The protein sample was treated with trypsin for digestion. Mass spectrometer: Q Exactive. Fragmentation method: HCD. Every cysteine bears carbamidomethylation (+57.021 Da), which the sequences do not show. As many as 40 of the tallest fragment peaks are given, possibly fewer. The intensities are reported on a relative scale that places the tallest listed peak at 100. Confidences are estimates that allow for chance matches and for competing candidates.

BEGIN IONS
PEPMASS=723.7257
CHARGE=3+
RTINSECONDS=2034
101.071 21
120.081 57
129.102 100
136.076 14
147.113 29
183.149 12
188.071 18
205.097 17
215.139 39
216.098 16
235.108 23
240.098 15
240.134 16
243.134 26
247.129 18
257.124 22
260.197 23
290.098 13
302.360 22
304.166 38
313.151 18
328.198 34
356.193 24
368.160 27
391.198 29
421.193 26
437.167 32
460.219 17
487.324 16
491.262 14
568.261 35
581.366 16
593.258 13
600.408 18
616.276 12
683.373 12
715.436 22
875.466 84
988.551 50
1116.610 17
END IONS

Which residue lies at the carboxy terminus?
Lysine, written K.

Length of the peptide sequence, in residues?
Its length is 18 residues.

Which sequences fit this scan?
IEKPISQEQQICDLNILK (confident, 99%)

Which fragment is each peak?
y1-H2O+: 129.102
y7+: 875.466
y8+: 988.551
a2+: 215.139
y1+: 147.113
b2+: 243.134
y2+: 260.197
y6+: 715.436
Imm-Q: 101.071
y5+: 600.408
y9+: 1116.610
b5+: 581.366
y4+: 487.324